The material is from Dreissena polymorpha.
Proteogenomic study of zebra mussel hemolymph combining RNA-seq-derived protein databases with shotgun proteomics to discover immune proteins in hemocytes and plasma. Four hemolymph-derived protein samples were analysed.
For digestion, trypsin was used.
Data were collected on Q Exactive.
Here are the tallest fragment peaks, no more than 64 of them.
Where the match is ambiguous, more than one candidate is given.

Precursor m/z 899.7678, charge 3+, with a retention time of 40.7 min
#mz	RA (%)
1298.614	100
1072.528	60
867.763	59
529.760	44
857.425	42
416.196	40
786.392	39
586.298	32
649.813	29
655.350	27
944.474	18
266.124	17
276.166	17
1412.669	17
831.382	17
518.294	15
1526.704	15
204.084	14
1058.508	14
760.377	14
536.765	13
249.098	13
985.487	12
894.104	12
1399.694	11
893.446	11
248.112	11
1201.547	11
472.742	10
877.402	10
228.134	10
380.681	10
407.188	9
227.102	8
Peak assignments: 1298.61: y11; 1072.53: y9; 529.76: b9(2+); 857.43: y7; 416.20: b7(2+); 786.39: y6; 586.30: b10(2+); 649.81: y11(2+); 655.35: y5; 944.47: b8; 266.12: b2; 276.17: y2; 1412.67: y12; 831.38: b7; 518.29: y4; 1526.70: y13; 1058.51: b9; 536.77: y9(2+); 249.10: b2-NH3; 985.49: y8; 894.10: prec-NH3(3+); 1399.69: b12; 248.11: b2-H2O; 1201.55: y10; 472.74: b8(2+); 877.40: y15(2+); 228.13: int(IN); 380.68: b6(2+); 407.19: b7-H2O(2+); 227.10: int(PE)
Candidate: HQHQQTAINLNNPESQAMHLETR (99%)
Mods: none; Monoisotopic mass: 2696.2837 Da; Error: -0.8 ppm; Bond coverage: 16 of 22; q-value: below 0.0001; Precursor neutral mass: 2696.282 Da; Order not shown by the fragments: H1-Q2, H3-T6, L20-E21, T22-R23